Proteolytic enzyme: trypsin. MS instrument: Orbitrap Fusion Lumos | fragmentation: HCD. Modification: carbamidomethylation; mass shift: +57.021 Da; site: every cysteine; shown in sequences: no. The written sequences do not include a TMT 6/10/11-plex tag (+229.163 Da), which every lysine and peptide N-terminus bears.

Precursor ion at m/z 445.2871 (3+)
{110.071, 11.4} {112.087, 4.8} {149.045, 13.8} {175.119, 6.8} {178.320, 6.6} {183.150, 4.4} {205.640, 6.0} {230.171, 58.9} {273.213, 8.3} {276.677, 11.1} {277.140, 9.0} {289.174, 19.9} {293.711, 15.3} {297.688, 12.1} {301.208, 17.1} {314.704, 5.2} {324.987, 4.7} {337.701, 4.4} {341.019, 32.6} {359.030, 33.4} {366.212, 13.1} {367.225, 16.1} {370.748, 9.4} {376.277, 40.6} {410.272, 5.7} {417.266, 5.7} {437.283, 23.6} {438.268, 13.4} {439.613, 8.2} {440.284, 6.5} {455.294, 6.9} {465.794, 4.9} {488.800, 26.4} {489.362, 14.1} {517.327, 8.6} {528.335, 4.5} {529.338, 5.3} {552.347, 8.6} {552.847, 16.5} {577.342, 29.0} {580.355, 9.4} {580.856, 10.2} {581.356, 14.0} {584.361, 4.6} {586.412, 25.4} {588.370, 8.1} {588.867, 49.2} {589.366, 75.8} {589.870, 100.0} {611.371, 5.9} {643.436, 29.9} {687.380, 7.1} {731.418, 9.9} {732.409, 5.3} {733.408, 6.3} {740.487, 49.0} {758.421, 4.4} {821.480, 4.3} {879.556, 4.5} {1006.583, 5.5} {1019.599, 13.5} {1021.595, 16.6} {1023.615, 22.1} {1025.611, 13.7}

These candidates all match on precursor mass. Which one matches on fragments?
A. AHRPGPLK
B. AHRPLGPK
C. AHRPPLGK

Candidate A: AHRPGPLK.

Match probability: 0.99
Identified fragments: 376.28 (y1), 489.36 (y2), 586.41 (y3), 293.71 (y3^2), 643.44 (y4), 740.49 (y5), 370.75 (y5^2), 517.33 (y7^2), 301.21 (b1), 438.27 (b2), 297.69 (b3^2), 879.56 (y6-17), 440.28 (y6-17^2), 577.34 (b3-17), 289.17 (b3-17^2), 337.70 (b4-17^2), 731.42 (b5-17), 366.21 (b5-17^2), 273.21 (a1), 410.27 (a2), 439.61 (precursor-17^3), 110.07 (H immonium), 112.09 (R-17 immonium), 230.17 (tag ion)